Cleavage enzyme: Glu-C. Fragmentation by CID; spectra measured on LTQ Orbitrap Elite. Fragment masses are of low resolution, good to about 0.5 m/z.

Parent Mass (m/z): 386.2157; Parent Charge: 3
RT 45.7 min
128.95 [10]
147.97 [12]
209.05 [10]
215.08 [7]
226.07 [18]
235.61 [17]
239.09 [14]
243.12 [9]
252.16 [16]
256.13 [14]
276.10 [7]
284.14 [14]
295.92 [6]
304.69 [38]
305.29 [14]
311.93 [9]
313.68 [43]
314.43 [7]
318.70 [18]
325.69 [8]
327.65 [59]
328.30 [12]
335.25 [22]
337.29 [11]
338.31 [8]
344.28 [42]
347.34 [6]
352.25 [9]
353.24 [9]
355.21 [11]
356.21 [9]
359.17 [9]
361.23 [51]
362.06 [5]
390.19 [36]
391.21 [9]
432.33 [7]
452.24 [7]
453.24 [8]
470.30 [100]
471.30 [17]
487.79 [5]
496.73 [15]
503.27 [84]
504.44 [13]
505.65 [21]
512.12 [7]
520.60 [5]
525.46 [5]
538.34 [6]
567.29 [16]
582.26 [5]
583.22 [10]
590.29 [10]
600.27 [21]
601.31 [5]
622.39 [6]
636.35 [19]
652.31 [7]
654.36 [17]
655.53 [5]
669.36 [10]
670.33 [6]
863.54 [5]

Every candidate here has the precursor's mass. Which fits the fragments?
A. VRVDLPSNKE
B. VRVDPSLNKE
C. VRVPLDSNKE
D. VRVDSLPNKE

Choose B, VRVDPSLNKE. Matches (b and y ions) = 12 for A, 18 for B, 10 for C and 13 for D.

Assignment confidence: very high, 99%
Fragment ions: y1 = 147.97, b4^2 = 235.61, b2-NH3 = 239.09, y4^2 = 252.16, b2 = 256.13, y2 = 276.10, b5^2 = 284.14, y5^2 = 295.92, b6-H2O^2 = 318.70, b6^2 = 327.65, b3-H2O or b9^3 = 337.29, y6^2 = 344.28, b3 = 355.21, y3 = 390.19, y3 iso1 = 391.21, b8-H2O^2 = 432.33, b4-H2O = 452.24, b4-NH3 = 453.24, b4 = 470.30, b4 iso1 = 471.30, y4 = 503.27, y4 iso1 = 504.44, b5 = 567.29, y5 = 590.29, b6-H2O = 636.35, b6 = 654.36, b6 iso1 = 655.53, y6-H2O = 669.36, b8-H2O = 863.54